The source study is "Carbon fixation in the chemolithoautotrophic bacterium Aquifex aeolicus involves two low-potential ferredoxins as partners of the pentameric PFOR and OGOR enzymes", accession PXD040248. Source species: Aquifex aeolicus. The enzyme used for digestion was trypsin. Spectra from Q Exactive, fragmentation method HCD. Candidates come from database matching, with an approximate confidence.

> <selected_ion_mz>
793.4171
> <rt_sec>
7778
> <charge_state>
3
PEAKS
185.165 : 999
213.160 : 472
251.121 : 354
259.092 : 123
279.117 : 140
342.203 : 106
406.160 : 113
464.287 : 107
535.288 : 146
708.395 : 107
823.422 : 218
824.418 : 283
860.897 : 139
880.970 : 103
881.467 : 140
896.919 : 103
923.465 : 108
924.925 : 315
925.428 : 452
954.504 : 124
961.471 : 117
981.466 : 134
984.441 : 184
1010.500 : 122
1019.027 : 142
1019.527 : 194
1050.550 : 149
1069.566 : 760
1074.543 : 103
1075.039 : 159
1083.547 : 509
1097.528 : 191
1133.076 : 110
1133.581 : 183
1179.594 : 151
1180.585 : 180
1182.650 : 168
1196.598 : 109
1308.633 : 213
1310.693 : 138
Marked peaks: 464.29: y4 | 1069.57: y9 | 535.29: y9(2+) | 1182.65: y10 +I | 880.97: y15(2+) | 954.50: y16(2+) +F | 1019.03: y17(2+) +E | 1083.55: y18(2+) +E | 1133.08: y19(2+) +V | 213.16: b2 +IV | 342.20: b3 +E | 1196.60: b10 | 1074.54: y18-18(2+) | 1075.04: y18-17(2+) | 185.17: a2 | 259.09: int. EE | 406.16: int. EEF | 881.47: y15(2+) 13C | 1019.53: y17(2+) 13C | 1133.58: y19(2+) 13C
Likeliest peptide: IVEEFIEAHQIPEELHFAVK
Certainty: 99%
Chemical formula: C111H168N26O32 | Calculated mass: 2377.2318 Da | Share of listed intensity explained: 56% | Cleavages seen: 8 of 19 | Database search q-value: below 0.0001 | Taxon: Aquifex aeolicus | Residues whose order the peaks leave open: I6-Q10, P12-H16, F17-K20
Looks chimeric with: MFEENLDFETALK (2+), giving 279.12: b2 | 708.40: y6 | 823.42: y7 | 1050.55: y9 | 1179.59: y10 | 1308.63: y11